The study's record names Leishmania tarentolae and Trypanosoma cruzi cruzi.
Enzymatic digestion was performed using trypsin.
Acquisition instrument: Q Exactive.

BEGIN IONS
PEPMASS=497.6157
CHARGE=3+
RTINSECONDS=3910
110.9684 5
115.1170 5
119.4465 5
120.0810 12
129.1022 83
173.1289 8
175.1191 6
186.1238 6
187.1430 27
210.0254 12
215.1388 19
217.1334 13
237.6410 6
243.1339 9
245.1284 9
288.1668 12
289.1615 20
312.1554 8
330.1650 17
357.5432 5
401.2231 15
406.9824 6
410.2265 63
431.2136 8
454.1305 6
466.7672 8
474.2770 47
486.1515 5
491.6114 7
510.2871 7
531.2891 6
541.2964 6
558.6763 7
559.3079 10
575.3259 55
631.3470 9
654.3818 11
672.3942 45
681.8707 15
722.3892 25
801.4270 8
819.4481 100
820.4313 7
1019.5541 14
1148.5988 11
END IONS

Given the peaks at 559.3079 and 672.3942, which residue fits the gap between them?
The step is 113.0863; leucine or isoleucine (L/I) has residue mass 113.0841 and matches it.

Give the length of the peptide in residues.
Its length is 14 residues.

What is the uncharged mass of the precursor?
Multiplying (m/z − 1.00728) by 3 gives a neutral mass of 1489.825 Da.

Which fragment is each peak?
y_1 +R (175.1191); y_3 +GG (289.1615); y_5 +GK (474.2770); y_5++ (237.6410); y_6 +T (575.3259); y_6++ (288.1668); y_7 +F (722.3892); y_8 +P (819.4481); y_8++ (410.2265); y_9++ +L (466.7672); y_10 +S (1019.5541); y_10++ (510.2871); y_11 +E (1148.5988); y_12++ +L (631.3470); y_13++ +T (681.8707); b_5 (559.3079); b_6 +L (672.3942); y_8-H2O (801.4270); y_8-H2O++ (401.2231); b_5-H2O (541.2964); b_6-H2O (654.3818); p-H2O+++ (491.6114); GK internal (186.1238); TL-CO internal (187.1430); TL internal (215.1388); PF-CO internal (217.1334); LE internal (243.1339); PF internal (245.1284); LES-H2O internal (312.1554); LES internal (330.1650); TLES internal (431.2136); PFTGK internal (531.2891); immonium F (120.0810)

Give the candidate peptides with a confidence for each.
KTLESLPFTGKGGR [0.99]